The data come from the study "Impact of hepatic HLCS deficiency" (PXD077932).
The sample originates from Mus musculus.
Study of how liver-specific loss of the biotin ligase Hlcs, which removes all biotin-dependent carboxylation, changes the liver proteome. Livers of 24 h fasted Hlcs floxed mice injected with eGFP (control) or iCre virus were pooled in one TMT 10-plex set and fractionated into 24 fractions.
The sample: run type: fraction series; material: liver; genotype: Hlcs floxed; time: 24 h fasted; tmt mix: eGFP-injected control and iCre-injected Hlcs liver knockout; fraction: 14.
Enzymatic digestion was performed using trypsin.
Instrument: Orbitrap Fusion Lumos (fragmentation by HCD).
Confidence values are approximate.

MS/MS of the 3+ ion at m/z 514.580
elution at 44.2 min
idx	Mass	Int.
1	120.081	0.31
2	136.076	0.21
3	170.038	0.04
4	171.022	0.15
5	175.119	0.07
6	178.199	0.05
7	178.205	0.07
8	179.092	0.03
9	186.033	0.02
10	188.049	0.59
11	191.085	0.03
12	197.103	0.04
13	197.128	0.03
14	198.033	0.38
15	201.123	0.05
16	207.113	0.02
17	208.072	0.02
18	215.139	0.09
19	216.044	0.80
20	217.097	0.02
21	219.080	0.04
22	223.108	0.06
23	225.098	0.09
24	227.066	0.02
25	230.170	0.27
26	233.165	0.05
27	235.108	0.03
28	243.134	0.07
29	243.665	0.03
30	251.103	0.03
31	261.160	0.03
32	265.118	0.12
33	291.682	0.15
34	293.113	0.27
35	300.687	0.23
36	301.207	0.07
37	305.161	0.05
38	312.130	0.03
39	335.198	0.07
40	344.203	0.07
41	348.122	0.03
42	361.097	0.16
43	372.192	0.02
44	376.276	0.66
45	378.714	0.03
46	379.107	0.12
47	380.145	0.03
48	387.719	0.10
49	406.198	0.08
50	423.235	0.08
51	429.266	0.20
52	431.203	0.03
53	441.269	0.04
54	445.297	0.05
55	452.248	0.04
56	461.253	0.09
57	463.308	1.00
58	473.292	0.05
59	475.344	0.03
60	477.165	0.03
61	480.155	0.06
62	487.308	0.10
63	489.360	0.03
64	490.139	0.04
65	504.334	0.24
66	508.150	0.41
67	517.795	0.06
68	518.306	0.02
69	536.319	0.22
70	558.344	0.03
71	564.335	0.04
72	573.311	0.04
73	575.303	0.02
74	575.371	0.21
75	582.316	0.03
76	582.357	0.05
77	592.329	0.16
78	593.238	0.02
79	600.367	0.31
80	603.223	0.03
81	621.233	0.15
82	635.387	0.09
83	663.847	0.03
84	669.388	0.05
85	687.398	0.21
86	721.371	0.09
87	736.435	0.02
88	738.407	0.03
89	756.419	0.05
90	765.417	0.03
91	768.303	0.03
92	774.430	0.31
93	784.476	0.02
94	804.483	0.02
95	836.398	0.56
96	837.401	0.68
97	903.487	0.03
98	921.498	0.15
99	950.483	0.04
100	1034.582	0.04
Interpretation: M(+15.99)AEESQNTVLTFR - fairly high
Mods: oxidation on M1 | Explained intensity: 8% | Bonds covered: 8 of 12 | Neutral mass: 1540.718 Da
Fragment assignments: 120.081 (immonium F) | 536.319 (y4) | 635.387 (y5) | 423.235 (y3) | 175.119 (y1) | 305.161 (y2-NH3) | 219.080 (b2) | 348.122 (b3) | 477.165 (b4) | 191.085 (a2) | 736.435 (y6) | 518.306 (y4-H2O)